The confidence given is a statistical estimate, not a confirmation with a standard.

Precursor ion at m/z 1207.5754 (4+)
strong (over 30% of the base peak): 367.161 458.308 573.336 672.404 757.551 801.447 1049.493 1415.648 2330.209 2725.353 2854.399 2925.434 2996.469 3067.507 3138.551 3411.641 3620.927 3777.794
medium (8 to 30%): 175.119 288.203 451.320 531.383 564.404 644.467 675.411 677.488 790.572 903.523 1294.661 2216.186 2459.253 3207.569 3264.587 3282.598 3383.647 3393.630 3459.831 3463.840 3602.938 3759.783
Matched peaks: y1 175.119; y2 288.203; internal-PGPD 367.161; y4 458.308; y5 573.336; y6 672.404; b3 675.411; y7 801.447; b5 903.523; y9 1049.493; b8 1294.661; y13 1415.648; b13 2216.186
Top hit: [TMTpro]-RVDIDEFDENK[TMTpro]FVDEHEEAAAASGEPGPDPC[Trioxidation]EVDGLLR
Probability correct: 40%
Alternative assignments: none
Precursor neutral mass: 4826.272 Da

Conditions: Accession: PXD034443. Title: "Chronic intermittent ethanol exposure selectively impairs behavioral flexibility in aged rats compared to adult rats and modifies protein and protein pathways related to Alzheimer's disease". The sample is from Rattus norvegicus. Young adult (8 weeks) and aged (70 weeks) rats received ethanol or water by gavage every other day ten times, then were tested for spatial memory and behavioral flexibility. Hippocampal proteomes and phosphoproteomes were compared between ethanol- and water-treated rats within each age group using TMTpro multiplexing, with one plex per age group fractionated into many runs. The sample: material: hippocampus; time: young adult (8 weeks old at start); tmt mix: ethanol gavage and water gavage rats; fraction: 6. The peptides come from proteins digested with trypsin. MS instrument: Q Exactive HF.